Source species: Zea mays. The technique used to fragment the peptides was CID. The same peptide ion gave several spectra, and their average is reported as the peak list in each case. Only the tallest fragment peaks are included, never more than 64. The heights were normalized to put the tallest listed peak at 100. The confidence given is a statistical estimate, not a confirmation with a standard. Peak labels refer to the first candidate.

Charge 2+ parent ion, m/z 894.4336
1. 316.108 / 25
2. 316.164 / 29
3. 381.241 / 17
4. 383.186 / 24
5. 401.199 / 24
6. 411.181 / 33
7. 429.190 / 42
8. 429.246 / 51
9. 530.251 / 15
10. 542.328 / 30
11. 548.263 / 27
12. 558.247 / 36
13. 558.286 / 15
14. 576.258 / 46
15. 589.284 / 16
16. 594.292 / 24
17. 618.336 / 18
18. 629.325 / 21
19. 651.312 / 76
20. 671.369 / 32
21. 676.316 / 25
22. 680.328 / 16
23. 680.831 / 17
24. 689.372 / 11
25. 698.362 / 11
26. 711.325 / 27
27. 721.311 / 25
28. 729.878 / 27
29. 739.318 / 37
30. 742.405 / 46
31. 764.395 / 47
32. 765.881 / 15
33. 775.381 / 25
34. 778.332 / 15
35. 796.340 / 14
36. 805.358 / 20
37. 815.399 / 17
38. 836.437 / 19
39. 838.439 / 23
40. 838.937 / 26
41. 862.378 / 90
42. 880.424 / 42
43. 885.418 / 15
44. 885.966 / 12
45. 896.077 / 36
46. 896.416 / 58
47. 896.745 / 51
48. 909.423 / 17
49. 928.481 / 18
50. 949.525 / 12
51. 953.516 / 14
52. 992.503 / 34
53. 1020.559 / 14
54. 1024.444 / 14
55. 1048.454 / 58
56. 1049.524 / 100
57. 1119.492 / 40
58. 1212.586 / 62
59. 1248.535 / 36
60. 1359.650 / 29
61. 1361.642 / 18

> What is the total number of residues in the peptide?
Peptide length = 16 residues.

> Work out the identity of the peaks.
[(594.292, "y5"), (651.312, "y6 +G"), (764.395, "y7 +L"), (992.503, "y9 +LD"), (1049.524, "y10 +G"), (1212.586, "y11 +Y"), (1359.650, "y12 +F"), (680.328, "y12++"), (316.108, "b3 +EEG"), (429.190, "b4 +L"), (576.258, "b5 +F"), (739.318, "b6 +Y"), (796.340, "b7 +G"), (909.423, "b8 +L"), (1024.444, "b9 +D"), (411.181, "b4-H2O"), (558.247, "b5-H2O"), (721.311, "b6-H2O"), (778.332, "b7-H2O"), (401.199, "a4"), (548.263, "a5"), (711.325, "a6"), (885.418, "prec-H2O++"), (680.831, "y12++ M+1")]

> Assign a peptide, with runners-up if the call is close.
EEGLFYGLDLGGTNFR [99%]

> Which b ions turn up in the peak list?
b3, b4, b5, b6, b7, b8 and b9.